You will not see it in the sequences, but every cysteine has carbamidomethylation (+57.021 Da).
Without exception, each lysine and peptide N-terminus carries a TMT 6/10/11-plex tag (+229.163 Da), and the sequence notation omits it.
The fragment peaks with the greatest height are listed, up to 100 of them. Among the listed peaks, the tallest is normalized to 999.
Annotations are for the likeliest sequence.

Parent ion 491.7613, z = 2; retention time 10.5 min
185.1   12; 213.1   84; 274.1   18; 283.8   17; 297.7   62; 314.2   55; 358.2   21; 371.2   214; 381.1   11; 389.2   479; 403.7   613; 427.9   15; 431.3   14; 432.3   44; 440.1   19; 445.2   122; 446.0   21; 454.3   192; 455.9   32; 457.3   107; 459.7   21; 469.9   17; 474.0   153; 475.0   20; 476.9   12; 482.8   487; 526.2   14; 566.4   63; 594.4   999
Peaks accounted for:
389.2 → y4
358.2 → b1 +Q
457.3 → b2 +V
594.4 → b3 +H
403.7 → b5 2+ +PD
454.3 → b6 2+ +T
371.2 → y4-H2O
445.2 → b6-H2O 2+
566.4 → a3
482.8 → precursor-H2O 2+
What it could be:
1. QVHPDTG (99%)
Modified residues: only the fixed ones
Matched intensity: 84%
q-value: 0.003
Observed mass: 981.508 Da
Stretches of unproven order: P4-D5

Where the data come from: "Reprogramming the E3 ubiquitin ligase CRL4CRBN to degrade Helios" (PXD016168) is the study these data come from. Sample organism: Homo sapiens. Recorded for this sample: run type: fraction series; strain: Jurkat; material: cells; health: T-cell acute lymphoblastic leukemia cell line; time: 4 hours; tmt channels: vehicle (DMSO) x3, ALV1 1 µM, ALV2 1 µM; fraction: 18. Cleaved with trypsin. Acquisition details: instrument Orbitrap Fusion Lumos, fragmentation CID. Expect fragment mass errors of up to 0.5 m/z.